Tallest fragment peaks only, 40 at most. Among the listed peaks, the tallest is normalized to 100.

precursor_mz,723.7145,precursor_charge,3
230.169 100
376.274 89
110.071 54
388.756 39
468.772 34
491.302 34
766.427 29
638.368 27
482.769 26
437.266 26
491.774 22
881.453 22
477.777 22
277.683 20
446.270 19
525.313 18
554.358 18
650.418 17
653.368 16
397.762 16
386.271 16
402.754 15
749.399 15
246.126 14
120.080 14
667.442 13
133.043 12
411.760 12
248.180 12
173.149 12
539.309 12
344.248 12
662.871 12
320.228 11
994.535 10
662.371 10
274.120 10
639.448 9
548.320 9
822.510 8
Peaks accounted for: y1 +K(+229.16) = 376.274, y2 +D = 491.302, y3 +F = 638.368, y4 +Q = 766.427, y5 +D = 881.453, y6 +L = 994.535, b1 +(+229.16)-R = 386.271, y4-NH3 = 749.399, b3-H3PO4 = 554.358, b3-H3PO4++ = 277.683, b4-H3PO4 = 667.442, b5-H3PO4++ = 402.754, b6-H3PO4++ = 482.769, b7-H3PO4++ = 539.309, b9-H3PO4++ = 653.368, internal-C(+57.02)L-CO = 246.126, internal-C(+57.02)L = 274.120, imm(H) = 110.071, imm(F) = 120.080, imm(C(cam)) = 133.043, whole tag = 230.169
Best hit: (+229.16)-RVS(+79.97)LHC(+57.02)LLDQFDK(+229.16), 99%
Modifications: a TMT 6/10/11-plex tag on the N-terminus, phosphorylation on S3, carbamidomethylation on C6 and a TMT 6/10/11-plex tag on K13
Formula: C87[13C]8H156N23[15N]2O28PS
Theoretical neutral mass: 2168.1219 Da
Mass error: -0.1 ppm
Observed mass: 2168.122 Da

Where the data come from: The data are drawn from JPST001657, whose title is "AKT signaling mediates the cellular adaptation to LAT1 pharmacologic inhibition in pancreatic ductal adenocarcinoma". Species sampled: Homo sapiens. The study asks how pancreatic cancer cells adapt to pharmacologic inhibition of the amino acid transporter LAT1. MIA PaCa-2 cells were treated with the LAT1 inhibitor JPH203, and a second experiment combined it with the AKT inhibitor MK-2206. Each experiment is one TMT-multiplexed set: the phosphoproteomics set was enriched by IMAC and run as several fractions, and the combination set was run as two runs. Proteolysis: trypsin. The mass spectrometer was Q Exactive.